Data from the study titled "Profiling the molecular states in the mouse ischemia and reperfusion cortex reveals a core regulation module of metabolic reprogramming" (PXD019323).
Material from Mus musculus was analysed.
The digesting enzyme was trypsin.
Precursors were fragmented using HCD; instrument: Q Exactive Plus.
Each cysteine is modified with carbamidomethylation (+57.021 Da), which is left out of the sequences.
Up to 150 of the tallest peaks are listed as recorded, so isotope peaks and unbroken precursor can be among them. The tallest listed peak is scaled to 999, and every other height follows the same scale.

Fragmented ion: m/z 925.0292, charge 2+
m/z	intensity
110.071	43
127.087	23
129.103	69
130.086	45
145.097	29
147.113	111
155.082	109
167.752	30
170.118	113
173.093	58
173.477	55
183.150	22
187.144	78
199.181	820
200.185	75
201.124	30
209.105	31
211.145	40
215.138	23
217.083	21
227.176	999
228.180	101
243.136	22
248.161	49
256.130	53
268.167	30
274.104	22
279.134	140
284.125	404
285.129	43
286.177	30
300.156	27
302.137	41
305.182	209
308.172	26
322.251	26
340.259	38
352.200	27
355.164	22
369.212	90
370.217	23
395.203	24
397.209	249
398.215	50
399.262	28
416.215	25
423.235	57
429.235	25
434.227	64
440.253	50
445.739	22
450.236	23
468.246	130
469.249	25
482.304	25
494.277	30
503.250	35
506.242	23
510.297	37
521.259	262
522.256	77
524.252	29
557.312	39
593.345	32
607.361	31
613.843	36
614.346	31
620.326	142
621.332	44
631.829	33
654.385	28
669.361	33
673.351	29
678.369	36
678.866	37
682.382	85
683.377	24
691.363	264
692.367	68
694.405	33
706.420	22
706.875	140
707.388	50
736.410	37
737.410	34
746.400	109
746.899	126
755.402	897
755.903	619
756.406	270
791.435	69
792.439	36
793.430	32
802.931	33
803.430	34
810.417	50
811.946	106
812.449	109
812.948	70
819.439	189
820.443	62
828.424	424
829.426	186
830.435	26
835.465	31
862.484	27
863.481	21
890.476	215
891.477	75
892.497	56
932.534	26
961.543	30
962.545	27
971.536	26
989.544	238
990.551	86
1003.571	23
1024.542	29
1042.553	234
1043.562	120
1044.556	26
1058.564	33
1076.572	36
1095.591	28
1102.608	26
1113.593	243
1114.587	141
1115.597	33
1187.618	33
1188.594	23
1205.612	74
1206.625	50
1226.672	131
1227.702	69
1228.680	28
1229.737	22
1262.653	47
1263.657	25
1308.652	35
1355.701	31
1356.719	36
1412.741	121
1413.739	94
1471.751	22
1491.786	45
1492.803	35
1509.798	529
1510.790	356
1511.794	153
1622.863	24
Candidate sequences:
* LLLPGELAK[hydroxyisobutyryl]HAVSEGTK: 0.90
Mods: hydroxyisobutyrylation on K9; Bonds covered: 15 of 16; Residues the ladder does not order: none
Fragment annotation:
imm H: 110.07
internal PG-CO: 127.09
y1-H2O+: 129.10
y1-NH3+: 130.09
y1+: 147.11
internal PG: 155.08
internal LP-CO: 183.15
a2+: 199.18
a2+ isotope: 200.19
internal HA: 209.11
internal LP: 211.15
internal EL-CO: 215.14
internal SE: 217.08
b2+: 227.18
b2+ isotope: 228.18
internal EL: 243.14
y2+: 248.16
internal LPG: 268.17
internal SEG: 274.10
internal PGE: 284.13
internal PGE isotope: 285.13
internal AK[hydroxyisobutyryl]: 286.18
internal GEL: 300.16
y3+: 305.18
internal HAV: 308.17
b3-H2O+: 322.25
b3+: 340.26
internal K[hydroxyisobutyryl]H: 352.20
internal HAVS: 395.20
internal LPGE: 397.21
internal LPGE isotope: 398.22
internal LAK[hydroxyisobutyryl]: 399.26
y4-H2O+: 416.22
internal AK[hydroxyisobutyryl]H: 423.24
y4+: 434.23
internal PGELA: 468.25
internal PGELA isotope: 469.25
internal AK[hydroxyisobutyryl]HA: 494.28
y5-H2O+: 503.25
y5+: 521.26
y11++: 613.84
y11++ isotope: 614.35
y6+: 620.33
y6+ isotope: 621.33
y12-H2O++: 669.36
y7-H2O+: 673.35
y12++: 678.37
y12++ isotope: 678.87
internal PGELAK[hydroxyisobutyryl]: 682.38
y7+: 691.36
y7+ isotope: 692.37
y13++: 706.88
y14-H2O++: 746.40
y14-H2O++ isotope: 746.90
y14++: 755.40
y14++ isotope: 755.90
y14++ 2nd isotope: 756.41
y15-H2O++: 802.93
y15-H2O++ isotope: 803.43
y8-H2O+: 810.42
y15++: 811.95
y15++ isotope: 812.45
y15++ 2nd isotope: 812.95
y8+: 828.42
y8+ isotope: 829.43
y8+ 2nd isotope: 830.44
y9-H2O+: 1024.54
y9+: 1042.55
y9+ isotope: 1043.56
y9+ 2nd isotope: 1044.56
y10-H2O+: 1095.59
y10+: 1113.59
y10+ isotope: 1114.59
y10+ 2nd isotope: 1115.60
y11+: 1226.67
b11+: 1229.74
y13+: 1412.74
y13+ isotope: 1413.74
y14-H2O+: 1491.79
y14+: 1509.80
y14+ isotope: 1510.79
y14+ 2nd isotope: 1511.79